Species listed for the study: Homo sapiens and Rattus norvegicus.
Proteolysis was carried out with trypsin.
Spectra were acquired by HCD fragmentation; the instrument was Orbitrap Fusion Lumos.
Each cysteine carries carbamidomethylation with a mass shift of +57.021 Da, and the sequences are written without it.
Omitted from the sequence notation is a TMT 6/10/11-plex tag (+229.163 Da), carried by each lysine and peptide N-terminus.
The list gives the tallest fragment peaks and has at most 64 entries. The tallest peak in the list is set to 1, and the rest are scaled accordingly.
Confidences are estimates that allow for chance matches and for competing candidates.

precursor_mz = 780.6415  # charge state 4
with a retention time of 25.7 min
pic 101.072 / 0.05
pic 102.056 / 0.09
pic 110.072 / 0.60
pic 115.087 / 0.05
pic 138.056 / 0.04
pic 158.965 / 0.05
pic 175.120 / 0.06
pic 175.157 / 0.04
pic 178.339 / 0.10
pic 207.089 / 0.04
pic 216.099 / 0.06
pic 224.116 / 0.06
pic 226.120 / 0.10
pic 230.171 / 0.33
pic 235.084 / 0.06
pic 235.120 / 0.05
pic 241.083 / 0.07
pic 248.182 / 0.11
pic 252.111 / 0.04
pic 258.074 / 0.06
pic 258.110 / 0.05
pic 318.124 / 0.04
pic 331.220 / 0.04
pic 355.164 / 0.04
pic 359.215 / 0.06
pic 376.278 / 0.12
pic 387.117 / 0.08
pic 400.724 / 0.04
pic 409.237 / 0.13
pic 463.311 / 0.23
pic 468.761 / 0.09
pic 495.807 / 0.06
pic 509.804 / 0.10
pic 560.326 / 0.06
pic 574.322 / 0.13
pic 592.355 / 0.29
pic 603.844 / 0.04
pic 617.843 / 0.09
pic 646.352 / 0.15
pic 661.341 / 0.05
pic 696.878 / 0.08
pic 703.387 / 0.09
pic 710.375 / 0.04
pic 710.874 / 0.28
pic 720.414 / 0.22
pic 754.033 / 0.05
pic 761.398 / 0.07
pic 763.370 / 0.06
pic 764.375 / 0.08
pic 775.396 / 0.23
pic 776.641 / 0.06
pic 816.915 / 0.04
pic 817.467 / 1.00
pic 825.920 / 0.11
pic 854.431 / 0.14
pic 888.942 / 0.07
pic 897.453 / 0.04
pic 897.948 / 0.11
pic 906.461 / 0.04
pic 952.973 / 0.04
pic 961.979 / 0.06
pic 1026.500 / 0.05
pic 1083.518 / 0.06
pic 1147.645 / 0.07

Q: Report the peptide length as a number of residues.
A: 22 residues.

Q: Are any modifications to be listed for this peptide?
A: Modifications to report: none.

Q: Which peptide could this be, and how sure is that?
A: {"EKSSQESGEETGSQENHPQESK": "99%"}

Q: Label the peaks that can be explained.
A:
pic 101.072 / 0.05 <immonium Q>
pic 102.056 / 0.09 <immonium E>
pic 110.072 / 0.60 <immonium H>
pic 115.087 / 0.05 <n/a>
pic 138.056 / 0.04 <n/a>
pic 158.965 / 0.05 <n/a>
pic 175.120 / 0.06 <n/a>
pic 175.157 / 0.04 <n/a>
pic 178.339 / 0.10 <n/a>
pic 207.089 / 0.04 <n/a>
pic 216.099 / 0.06 <internal-SQ>
pic 224.116 / 0.06 <internal-NH-CO>
pic 226.120 / 0.10 <internal-PQ>
pic 230.171 / 0.33 <intact tag>
pic 235.084 / 0.06 <n/a>
pic 235.120 / 0.05 <internal-HP>
pic 241.083 / 0.07 <n/a>
pic 248.182 / 0.11 <n/a>
pic 252.111 / 0.04 <internal-NH>
pic 258.074 / 0.06 <n/a>
pic 258.110 / 0.05 <internal-QE>
pic 318.124 / 0.04 <n/a>
pic 331.220 / 0.04 <a1>
pic 355.164 / 0.04 <internal-PQE>
pic 359.215 / 0.06 <b1>
pic 376.278 / 0.12 <y1>
pic 387.117 / 0.08 <n/a>
pic 400.724 / 0.04 <y5-NH3^2>
pic 409.237 / 0.13 <y5^2>
pic 463.311 / 0.23 <y2>
pic 468.761 / 0.09 <y6-H2O^2>
pic 495.807 / 0.06 <n/a>
pic 509.804 / 0.10 <b5^2>
pic 560.326 / 0.06 <n/a>
pic 574.322 / 0.13 <b6^2>
pic 592.355 / 0.29 <y3>
pic 603.844 / 0.04 <n/a>
pic 617.843 / 0.09 <b7^2>
pic 646.352 / 0.15 <b8^2>
pic 661.341 / 0.05 <n/a>
pic 696.878 / 0.08 <n/a>
pic 703.387 / 0.09 <y4-NH3>
pic 710.375 / 0.04 <n/a>
pic 710.874 / 0.28 <b9^2>
pic 720.414 / 0.22 <y4>
pic 754.033 / 0.05 <n/a>
pic 761.398 / 0.07 <n/a>
pic 763.370 / 0.06 <n/a>
pic 764.375 / 0.08 <n/a>
pic 775.396 / 0.23 <b10^2>
pic 776.641 / 0.06 <n/a>
pic 816.915 / 0.04 <b11-H2O^2>
pic 817.467 / 1.00 <y5>
pic 825.920 / 0.11 <b11^2>
pic 854.431 / 0.14 <b12^2>
pic 888.942 / 0.07 <b13-H2O^2>
pic 897.453 / 0.04 <n/a>
pic 897.948 / 0.11 <b13^2>
pic 906.461 / 0.04 <n/a>
pic 952.973 / 0.04 <b14-H2O^2>
pic 961.979 / 0.06 <b14^2>
pic 1026.500 / 0.05 <b15^2>
pic 1083.518 / 0.06 <b16^2>
pic 1147.645 / 0.07 <b6>